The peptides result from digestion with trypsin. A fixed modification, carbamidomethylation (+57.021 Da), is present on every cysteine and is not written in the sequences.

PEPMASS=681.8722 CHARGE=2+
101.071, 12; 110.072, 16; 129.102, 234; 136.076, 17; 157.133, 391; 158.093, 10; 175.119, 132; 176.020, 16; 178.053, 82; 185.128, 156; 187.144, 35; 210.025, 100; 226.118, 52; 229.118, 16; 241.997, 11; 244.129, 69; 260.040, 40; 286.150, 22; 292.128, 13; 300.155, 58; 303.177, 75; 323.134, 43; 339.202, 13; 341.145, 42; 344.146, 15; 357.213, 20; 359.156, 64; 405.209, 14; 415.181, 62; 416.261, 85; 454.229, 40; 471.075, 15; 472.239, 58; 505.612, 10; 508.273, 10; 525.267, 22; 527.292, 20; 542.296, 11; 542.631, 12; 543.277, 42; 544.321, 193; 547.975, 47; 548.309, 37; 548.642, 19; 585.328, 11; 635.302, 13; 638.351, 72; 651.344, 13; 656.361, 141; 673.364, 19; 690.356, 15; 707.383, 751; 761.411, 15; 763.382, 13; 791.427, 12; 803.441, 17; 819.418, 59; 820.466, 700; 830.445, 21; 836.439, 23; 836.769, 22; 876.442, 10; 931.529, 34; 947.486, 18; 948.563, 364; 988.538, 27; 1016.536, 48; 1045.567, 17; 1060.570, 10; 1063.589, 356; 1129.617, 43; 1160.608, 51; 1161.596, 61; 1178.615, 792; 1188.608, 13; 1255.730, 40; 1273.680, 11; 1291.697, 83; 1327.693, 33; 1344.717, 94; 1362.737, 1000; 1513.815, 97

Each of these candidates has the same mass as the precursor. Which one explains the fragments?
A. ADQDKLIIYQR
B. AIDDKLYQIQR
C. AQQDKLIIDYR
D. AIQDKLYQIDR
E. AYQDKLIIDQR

Pick B, AIDDKLYQIQR.

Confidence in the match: 99%
Identified fragments:
mz,ion
101.071,immonium Q
136.076,immonium Y
157.133,a2
158.093,y1-NH3
175.119,y1
185.128,b2
229.118,internal ID
244.129,internal DK
286.150,y2-NH3
292.128,internal YQ
300.155,b3
303.177,y2
344.146,internal IDD
357.213,internal DKL
359.156,internal DDK
415.181,b4
416.261,y3
472.239,internal IDDK
525.267,b5-H2O
527.292,y4-NH3
543.277,b5
544.321,y4
638.351,b6-H2O
656.361,b6
673.364,p-NH3^2
690.356,y5-NH3
707.383,y5
791.427,a7
803.441,y6-NH3
819.418,b7
820.466,y6
931.529,y7-NH3
947.486,b8
948.563,y7
1060.570,b9
1063.589,y8
1160.608,y9-H2O
1161.596,y9-NH3
1178.615,y9
1273.680,y10-H2O
1291.697,y10
1362.737,p